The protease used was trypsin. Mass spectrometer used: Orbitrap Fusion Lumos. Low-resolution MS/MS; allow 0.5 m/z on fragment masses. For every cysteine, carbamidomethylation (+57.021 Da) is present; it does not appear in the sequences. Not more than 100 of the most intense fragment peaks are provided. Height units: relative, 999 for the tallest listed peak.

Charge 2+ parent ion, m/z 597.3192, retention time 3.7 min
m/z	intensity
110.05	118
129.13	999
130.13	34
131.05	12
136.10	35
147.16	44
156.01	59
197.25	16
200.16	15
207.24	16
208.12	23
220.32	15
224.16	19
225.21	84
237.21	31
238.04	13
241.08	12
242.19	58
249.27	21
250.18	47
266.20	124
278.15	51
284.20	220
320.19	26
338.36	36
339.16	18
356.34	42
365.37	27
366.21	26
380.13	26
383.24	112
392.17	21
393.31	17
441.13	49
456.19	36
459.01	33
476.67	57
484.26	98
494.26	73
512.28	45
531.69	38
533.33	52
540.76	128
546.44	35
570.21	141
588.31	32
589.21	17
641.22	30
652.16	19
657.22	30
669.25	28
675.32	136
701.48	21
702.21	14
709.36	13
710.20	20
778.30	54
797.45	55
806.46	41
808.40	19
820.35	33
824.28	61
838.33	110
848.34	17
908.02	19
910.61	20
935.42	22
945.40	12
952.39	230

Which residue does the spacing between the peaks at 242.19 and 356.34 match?
The gap amounts to 114.15; the matching residue is asparagine (N) at residue mass 114.04.

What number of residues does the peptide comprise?
Residue count: 9.

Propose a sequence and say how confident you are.
#1 LKNYYEVHK (99%)

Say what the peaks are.
129.13 (y1-H2O); 952.39 (y7); 284.20 (y2); 675.32 (y5); 540.76 (y8++); 266.20 (y2-H2O); 110.05 (immonium H); 383.24 (y3); 838.33 (y6); 225.21 (b2-NH3); 494.26 (y4-H2O); 242.19 (b2); 512.28 (y4); 147.16 (y1); 356.34 (b3); 136.10 (immonium Y); 820.35 (y6-H2O); 588.31 (precursor-H2O++); 935.42 (y7-NH3)